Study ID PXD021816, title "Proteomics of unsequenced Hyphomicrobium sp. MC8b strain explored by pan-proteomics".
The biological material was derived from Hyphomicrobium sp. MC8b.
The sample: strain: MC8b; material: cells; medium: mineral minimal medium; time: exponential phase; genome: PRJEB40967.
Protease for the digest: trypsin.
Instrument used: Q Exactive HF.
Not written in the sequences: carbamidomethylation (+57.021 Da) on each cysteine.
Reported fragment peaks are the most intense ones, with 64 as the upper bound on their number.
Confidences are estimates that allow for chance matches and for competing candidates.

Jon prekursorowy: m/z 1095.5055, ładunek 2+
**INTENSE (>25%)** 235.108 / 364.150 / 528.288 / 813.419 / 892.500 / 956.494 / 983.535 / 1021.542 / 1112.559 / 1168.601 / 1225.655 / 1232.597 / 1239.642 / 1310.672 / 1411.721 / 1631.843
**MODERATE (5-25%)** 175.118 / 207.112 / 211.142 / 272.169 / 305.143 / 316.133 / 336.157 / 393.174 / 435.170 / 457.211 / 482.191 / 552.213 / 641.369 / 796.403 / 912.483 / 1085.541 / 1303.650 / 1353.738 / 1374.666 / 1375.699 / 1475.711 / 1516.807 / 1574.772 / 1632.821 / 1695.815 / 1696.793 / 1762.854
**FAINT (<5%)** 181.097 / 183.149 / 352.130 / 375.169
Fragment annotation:
175.118 → y(1)
207.112 → a(2)
235.108 → b(2)
316.133 → internal PAM(ox)
336.157 → a(3)
352.130 → internal MGY
364.150 → b(3)
393.174 → internal GYTA
528.288 → y(5)
552.213 → b(5)
641.369 → y(6)
892.500 → y(9)-CH4SO
956.494 → y(9)
1021.542 → y(10)-CH4SO
1085.541 → y(10)
1232.597 → y(11)
1239.642 → y(12)-CH4SO
1303.650 → y(12)
1374.666 → y(13)
1411.721 → y(14)-CH4SO
1475.711 → y(14)
1695.815 → y(16)
1762.854 → y(17)-CH4SO
Match: YAEMGYTAAFEPAM(ox)LPANAR 99%
Calculated monoisotopic mass: 2188.9922 Da; Precursor mass error: +2.0 ppm; Source protein: Formylmethanofuran dehydrogenase, subunit A (SAMN04488557_3754, A0A1I7NVB7); Location: 107-126; Measured neutral mass: 2188.996 Da